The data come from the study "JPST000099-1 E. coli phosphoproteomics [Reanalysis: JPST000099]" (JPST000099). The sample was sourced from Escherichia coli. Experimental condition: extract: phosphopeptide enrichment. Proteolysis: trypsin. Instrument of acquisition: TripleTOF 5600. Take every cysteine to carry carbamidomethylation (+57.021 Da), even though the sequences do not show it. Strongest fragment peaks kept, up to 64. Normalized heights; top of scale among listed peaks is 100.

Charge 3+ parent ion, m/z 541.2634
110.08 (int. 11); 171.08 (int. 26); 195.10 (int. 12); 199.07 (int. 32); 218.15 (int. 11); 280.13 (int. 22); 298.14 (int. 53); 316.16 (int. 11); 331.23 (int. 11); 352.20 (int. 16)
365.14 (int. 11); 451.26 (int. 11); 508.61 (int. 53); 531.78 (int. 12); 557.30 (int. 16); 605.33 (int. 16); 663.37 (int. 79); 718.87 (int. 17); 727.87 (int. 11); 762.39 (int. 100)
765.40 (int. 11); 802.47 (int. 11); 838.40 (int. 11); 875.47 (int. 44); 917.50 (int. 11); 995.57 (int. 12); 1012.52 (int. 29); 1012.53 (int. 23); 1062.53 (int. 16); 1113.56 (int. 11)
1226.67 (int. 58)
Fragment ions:
218.15: y2 +AK
331.23: y3 +L
762.39: y7
875.47: y8 +I
1012.52: y9 +H
1113.56: y10 +T
557.30: y10²⁺
1226.67: y11 +L
663.37: y12²⁺ +V
605.33: y11-NH3²⁺
718.87: y13-H2O²⁺
199.07: b2-H3PO4
298.14: b3-H3PO4
1062.53: b10-H3PO4
508.61: precursor-H3PO4³⁺
352.20: int(LTH)
Proposed sequence: S[+79.9663]EVLTHIGNEMLAK
ID confidence: 99%
Mods: phosphorylation on S1 | Chemical formula: C66H113N18O25PS | Intensity explained: 73% | Bonds covered: 8 of 13 | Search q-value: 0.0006 | Protein's organism: Escherichia coli | Stretches of unproven order: S1-E2, G8-M11, A13-K14